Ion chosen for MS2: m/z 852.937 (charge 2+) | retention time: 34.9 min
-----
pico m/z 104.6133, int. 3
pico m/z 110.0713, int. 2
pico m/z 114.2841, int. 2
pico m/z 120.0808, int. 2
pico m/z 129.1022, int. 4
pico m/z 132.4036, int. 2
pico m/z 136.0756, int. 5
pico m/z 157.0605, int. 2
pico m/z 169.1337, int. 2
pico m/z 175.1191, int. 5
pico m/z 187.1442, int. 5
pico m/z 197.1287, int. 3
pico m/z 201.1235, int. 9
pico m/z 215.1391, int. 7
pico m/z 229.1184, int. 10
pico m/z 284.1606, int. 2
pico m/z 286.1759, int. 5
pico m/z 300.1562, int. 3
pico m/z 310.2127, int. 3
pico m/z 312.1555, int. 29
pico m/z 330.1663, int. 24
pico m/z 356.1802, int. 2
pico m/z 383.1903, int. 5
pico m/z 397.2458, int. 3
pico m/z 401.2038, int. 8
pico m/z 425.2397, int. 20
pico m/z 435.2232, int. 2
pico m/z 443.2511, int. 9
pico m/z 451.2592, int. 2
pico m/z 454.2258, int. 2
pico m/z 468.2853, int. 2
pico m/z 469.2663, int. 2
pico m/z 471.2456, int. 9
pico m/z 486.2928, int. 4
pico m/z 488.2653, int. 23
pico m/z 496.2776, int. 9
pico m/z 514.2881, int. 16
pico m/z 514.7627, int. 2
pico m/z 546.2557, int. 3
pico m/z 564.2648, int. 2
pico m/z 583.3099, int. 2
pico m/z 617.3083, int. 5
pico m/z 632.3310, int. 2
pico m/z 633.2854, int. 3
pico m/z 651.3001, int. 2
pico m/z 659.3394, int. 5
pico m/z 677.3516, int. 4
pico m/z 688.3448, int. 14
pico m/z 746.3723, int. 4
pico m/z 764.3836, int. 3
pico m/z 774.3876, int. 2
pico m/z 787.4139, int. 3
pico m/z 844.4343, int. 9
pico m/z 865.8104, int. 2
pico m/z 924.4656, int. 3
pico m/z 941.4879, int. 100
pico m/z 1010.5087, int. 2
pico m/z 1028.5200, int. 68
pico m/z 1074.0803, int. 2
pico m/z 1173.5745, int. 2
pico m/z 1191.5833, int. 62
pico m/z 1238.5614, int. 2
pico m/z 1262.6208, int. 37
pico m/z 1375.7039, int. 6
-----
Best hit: DLTLAYSPGVAEPCLR
Probability: 99%
Chemical formula: C75H121N19O24S; Intensity explained: 88%; Cleavages seen: 12 of 15; Source protein: Malate dehydrogenase (Oxaloacetate-decarboxylating) (NADP(+)) (Amuc_2106, B2UPN7); Position in protein: 34-49; Taxon: Akkermansia muciniphila; Measured neutral mass: 1703.859 Da
Peak labels:
* 941.4879 = y9
* 1028.5200 = y10
* 1191.5833 = y11
* 1262.6208 = y12
* 312.1555 = b3-H2O
* 330.1663 = b3
* 488.2653 = y4
* 425.2397 = b4-H2O
* 514.2881 = b5
* 688.3448 = y6
* 229.1184 = b2
* 201.1235 = a2
* 471.2456 = y9²⁺
* 443.2511 = b4
* 844.4343 = y8
* 496.2776 = b5-H2O
* 215.1391 = int LT
* 1375.7039 = y13
* 659.3394 = b6-H2O
* 286.1759 = int TLA
* 187.1442 = int LT-CO
* 617.3083 = y5
* 136.0756 = imm(Y)
* 175.1191 = y1
* 486.2928 = a5
* 746.3723 = b7-H2O
* 677.3516 = b6
* 197.1287 = int LT-H2O
* 787.4139 = y7
* 764.3836 = b7
* 300.1562 = int VAE
* 924.4656 = y9-NH3
* 1173.5745 = y11-H2O
* 514.7627 = y10²⁺
* 1010.5087 = y10-H2O
* 435.2232 = int LAYS

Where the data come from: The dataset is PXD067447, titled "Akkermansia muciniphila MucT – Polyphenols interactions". Species of origin: Akkermansia muciniphila ATCC BAA-835. The sample: strain: MucT (ATCC BAA-835); material: cells; medium: basal medium; treatment: vehicle control; time: 21 h. The protease here was trypsin. The mass spectrometer used was Orbitrap Exploris 480, with HCD as the fragmentation method.